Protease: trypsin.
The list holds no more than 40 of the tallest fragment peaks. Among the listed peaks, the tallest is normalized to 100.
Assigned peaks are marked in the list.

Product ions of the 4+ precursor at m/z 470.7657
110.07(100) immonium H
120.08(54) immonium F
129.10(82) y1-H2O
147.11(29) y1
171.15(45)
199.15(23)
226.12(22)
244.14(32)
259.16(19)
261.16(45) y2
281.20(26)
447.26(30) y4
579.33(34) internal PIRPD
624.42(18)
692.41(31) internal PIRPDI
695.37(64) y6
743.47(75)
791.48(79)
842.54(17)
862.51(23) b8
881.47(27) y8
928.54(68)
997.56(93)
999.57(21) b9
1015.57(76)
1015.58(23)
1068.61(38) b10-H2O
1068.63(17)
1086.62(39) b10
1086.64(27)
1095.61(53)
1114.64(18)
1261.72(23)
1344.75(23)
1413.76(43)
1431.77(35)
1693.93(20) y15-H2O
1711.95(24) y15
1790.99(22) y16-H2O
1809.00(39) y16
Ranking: {"APIRPDIVHSVFTSVNK": "99%"}
Mods: none
Mass error: +1.1 ppm
Intensity explained: 46%
Bond coverage: 9 of 16
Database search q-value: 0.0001